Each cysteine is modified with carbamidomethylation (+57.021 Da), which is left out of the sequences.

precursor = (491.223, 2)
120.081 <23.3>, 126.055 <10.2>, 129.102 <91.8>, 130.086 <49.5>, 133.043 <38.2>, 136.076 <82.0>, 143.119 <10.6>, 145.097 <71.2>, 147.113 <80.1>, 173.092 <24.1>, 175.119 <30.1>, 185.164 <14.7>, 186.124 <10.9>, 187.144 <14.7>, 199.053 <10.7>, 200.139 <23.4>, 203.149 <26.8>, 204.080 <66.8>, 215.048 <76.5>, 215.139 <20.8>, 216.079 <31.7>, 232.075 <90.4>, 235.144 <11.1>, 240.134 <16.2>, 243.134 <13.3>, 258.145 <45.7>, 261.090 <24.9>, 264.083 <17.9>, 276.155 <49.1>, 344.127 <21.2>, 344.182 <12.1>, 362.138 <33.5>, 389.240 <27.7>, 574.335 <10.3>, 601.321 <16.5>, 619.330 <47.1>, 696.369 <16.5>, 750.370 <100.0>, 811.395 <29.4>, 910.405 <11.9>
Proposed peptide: ACMETLEK - 99%
Modified residues: only the fixed ones
Chemical formula: C39H68N10O15S2
Intensity explained: 61%
Cleavages seen: 6 of 7
Order taken from the database: E4-T5
Matched peaks: {"y1-H2O": 129.102, "y1-NH3": 130.086, "imm. C(cam)": 133.043, "y1": 147.113, "internal-TL-CO": 187.144, "a2": 204.080, "internal-TL": 215.139, "b2": 232.075, "internal-LE": 243.134, "y2-H2O": 258.145, "internal-ME": 261.090, "y2": 276.155, "internal-MET-H2O": 344.127, "internal-ETL": 344.182, "internal-MET": 362.138, "y3": 389.240, "y5-H2O": 601.321, "y5": 619.330, "y6": 750.370, "y7": 910.405}

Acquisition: Digestion enzyme: trypsin. Recorded with HCD fragmentation (instrument: Q Exactive HF).